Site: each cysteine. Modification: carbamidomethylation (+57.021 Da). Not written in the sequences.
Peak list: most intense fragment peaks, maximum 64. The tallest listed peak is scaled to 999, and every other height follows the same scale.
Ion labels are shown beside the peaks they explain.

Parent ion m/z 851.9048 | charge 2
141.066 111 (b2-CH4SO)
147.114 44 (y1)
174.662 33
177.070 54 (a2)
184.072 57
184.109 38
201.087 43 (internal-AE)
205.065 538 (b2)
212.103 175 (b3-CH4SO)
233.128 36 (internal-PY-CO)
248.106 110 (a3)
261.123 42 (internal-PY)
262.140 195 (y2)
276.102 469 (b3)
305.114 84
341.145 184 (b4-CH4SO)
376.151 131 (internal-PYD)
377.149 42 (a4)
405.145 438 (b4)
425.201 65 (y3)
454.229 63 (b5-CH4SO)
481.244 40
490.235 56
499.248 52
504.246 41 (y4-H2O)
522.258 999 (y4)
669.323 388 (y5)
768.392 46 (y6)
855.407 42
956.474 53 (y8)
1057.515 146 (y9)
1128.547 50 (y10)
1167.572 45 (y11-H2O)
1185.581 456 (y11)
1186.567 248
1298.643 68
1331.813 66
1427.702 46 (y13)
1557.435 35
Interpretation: M(+15.99)GAEIGATTSVFPYDK
Assignment confidence: 0.99
Modifications: oxidation on M1 | Elemental formula: C75H115N17O26S | Theoretical neutral mass: 1701.7920 Da | Mass error: +1.8 ppm | Share of listed intensity explained: 86% | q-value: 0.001 | Species: Sordaria macrospora | Measured neutral mass: 1701.795 Da | Cleavage: one end was not made by the enzyme

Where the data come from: The sample is from Sordaria macrospora. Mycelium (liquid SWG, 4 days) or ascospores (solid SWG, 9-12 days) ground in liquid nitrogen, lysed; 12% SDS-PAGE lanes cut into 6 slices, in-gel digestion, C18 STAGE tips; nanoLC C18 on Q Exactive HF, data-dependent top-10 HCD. Conditions of this sample: genotype: wild type; medium: SWG medium. Proteolysis was carried out with trypsin. Tandem mass spectra were obtained on Q Exactive HF by means of HCD fragmentation.